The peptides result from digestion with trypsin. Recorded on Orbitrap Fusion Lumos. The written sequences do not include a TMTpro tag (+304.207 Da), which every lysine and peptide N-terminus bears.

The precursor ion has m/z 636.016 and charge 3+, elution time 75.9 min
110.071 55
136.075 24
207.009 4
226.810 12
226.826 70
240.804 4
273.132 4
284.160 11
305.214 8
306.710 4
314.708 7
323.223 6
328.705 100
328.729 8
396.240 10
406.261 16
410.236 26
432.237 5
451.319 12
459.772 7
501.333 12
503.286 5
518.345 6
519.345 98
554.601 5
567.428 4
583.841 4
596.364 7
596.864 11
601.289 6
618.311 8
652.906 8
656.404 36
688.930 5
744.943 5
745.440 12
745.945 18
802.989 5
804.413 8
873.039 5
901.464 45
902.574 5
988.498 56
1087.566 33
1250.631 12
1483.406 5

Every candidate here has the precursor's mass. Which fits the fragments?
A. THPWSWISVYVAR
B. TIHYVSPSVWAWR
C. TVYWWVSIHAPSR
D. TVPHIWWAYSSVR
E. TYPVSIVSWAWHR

B, which is TIHYVSPSVWAWR.

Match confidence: confident
Peak labels: H immonium = 110.071, Y immonium = 136.075, int(VSP) = 284.160, whole tag = 305.214, b3 2+ = 328.705, b1 = 406.261, b4 2+ = 410.236, y3 = 432.237, b5 2+ = 459.772, b2-H2O = 501.333, b6 2+ = 503.286, b2 = 519.345, y4-NH3 = 601.289, y4 = 618.311, b3 = 656.404, y6 = 804.413, y7 = 901.464, y8 = 988.498, y9 = 1087.566, y10 = 1250.631